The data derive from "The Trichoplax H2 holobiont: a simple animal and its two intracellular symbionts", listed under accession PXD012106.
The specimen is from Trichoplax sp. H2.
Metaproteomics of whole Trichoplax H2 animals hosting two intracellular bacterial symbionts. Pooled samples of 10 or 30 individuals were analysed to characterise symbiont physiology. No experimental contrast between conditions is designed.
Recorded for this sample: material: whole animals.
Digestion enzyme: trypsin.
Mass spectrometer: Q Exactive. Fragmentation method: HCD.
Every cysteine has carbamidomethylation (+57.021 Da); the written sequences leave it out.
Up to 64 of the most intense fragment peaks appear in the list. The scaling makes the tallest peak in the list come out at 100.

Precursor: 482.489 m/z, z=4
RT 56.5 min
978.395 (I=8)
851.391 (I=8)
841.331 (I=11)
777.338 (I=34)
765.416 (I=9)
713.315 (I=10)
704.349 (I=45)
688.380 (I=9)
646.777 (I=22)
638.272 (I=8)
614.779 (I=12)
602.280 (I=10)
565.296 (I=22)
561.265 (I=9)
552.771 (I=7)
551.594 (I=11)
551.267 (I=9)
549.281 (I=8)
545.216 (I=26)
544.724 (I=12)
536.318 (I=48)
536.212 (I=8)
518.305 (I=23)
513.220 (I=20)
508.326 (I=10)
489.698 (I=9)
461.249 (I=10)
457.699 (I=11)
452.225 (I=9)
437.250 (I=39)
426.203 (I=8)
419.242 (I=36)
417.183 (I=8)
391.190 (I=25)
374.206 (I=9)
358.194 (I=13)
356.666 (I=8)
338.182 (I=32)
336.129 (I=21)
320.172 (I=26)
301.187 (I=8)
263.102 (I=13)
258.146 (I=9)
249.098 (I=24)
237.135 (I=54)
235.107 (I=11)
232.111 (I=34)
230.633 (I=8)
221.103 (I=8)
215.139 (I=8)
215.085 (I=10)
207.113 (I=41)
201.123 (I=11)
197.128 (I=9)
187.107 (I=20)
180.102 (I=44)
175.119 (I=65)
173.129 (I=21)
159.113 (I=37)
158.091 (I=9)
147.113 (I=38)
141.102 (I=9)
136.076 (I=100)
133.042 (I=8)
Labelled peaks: y1 +R at 175.119; y3 +SE at 391.190; y7 at 841.331; y8 +H at 978.395; y8^2 at 489.698; y11^2 +SVQ at 646.777; b2 +VH at 237.135; b3 +T at 338.182; b4 +V at 437.250; b5 +V at 536.318; y1-NH3 at 158.091; y5-CH4SO at 561.265; y7-CH4SO at 777.338; y8-CH4SO^2 at 457.699; y9-H2O^2 at 544.724; y9-NH3^2 at 545.216; y11-CH4SO^2 at 614.779; y11-NH3^2 at 638.272; b3-H2O at 320.172; b4-H2O at 419.242; b5-H2O at 518.305; a5 at 508.326; SVQH internal at 452.225
Candidate: VHTVVVSVQHSESM(ox)SER, 99%
Theoretical neutral mass: 1925.9265 Da
Explained intensity: 43%
Source protein: S-adenosylmethionine synthase (TRIADDRAFT_64181, B3S5D6)